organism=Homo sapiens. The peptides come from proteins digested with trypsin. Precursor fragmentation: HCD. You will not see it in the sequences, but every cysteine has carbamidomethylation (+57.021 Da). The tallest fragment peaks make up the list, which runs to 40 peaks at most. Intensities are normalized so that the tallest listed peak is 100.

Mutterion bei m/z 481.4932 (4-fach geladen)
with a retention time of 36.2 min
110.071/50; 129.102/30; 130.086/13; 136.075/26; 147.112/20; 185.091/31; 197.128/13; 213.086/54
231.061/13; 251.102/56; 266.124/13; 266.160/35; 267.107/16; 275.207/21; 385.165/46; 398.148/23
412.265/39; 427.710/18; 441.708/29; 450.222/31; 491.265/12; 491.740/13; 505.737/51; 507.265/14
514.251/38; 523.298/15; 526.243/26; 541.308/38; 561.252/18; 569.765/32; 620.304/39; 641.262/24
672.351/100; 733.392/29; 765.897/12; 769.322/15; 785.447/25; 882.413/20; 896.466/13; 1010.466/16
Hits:
* PDYAGHQLQQIMEHKK (prob. 0.99)
PTMs: none
Formula: C84H131N25O25S
Intensity explained: 75%
Protein match: Snurportin-1 (SNUPN, O95149)
Species: Homo sapiens
Observed mass: 1921.944 Da
Fragment matches:
110.071/50 "H immonium"; 129.102/30 "y1-H2O"; 130.086/13 "y1-NH3"; 136.075/26 "Y immonium"; 147.112/20 "y1"; 185.091/31 "a2"; 197.128/13 "none"; 213.086/54 "b2"
231.061/13 "none"; 251.102/56 "none"; 266.124/13 "internal HQ"; 266.160/35 "internal HK"; 267.107/16 "internal EH"; 275.207/21 "y2"; 385.165/46 "b7++"; 398.148/23 "internal MEH"
412.265/39 "y3"; 427.710/18 "none"; 441.708/29 "b8++"; 450.222/31 "none"; 491.265/12 "none"; 491.740/13 "none"; 505.737/51 "b9++"; 507.265/14 "internal HQLQ"
514.251/38 "none"; 523.298/15 "y4-H2O"; 526.243/26 "internal MEHK"; 541.308/38 "y4"; 561.252/18 "b10-NH3++"; 569.765/32 "b10++"; 620.304/39 "none"; 641.262/24 "b6"
672.351/100 "y5"; 733.392/29 "none"; 765.897/12 "y13-NH3++"; 769.322/15 "b7"; 785.447/25 "none"; 882.413/20 "b8"; 896.466/13 "y7-NH3"; 1010.466/16 "b9"